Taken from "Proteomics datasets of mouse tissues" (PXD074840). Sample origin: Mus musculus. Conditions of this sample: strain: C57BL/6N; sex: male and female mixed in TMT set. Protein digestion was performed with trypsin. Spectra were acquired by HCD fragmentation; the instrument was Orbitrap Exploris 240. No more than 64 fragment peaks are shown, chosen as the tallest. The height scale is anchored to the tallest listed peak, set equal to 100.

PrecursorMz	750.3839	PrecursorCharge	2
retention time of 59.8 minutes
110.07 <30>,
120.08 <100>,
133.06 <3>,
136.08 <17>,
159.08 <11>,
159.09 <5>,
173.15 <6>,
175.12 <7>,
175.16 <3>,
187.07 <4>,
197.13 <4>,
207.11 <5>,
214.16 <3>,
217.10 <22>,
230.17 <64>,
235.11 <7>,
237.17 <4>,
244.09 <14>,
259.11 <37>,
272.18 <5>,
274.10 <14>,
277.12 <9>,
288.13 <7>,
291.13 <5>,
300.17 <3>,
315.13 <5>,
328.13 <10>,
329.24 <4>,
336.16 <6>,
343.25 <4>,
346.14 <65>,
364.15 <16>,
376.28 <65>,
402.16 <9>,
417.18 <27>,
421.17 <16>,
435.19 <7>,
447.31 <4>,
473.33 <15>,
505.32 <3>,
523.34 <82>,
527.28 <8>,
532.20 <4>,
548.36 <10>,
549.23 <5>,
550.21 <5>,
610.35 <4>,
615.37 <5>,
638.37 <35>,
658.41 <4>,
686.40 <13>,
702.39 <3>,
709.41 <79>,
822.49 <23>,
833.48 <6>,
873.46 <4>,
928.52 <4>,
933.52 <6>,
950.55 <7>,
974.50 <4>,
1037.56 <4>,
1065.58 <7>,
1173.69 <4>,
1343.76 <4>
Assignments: 376.28 [y1], 523.34 [y2], 638.37 [y3], 709.41 [y4], 822.49 [y5], 950.55 [y6], 1065.58 [y7], 277.12 [b2], 364.15 [b3], 435.19 [b4], 550.21 [b5], 933.52 [y6-17], 259.11 [b2-18], 346.14 [b3-18], 417.18 [b4-18], 532.20 [b5-18], 336.16 [a3], 159.08 [int(SA)], 187.07 [int(AD)], 207.11 [int(FS-28)], 217.10 [int(FS-18)], 235.11 [int(FS)], 244.09 [int(DQ)], 274.10 [int(SAD)], 315.13 [int(ADQ)], 402.16 [int(SADQ)], 421.17 [int(FSAD)], 120.08 [immonium F], 230.17 [tag ion]
Top candidate: [Acetyl]-SFSADQIADFK[TMT6plex] 0.99
PTMs: acetylation on the N-terminus and a TMT 6/10/11-plex tag on K11
Mass error: +1.7 ppm
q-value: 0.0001
Residues whose order the peaks leave open: S1-F2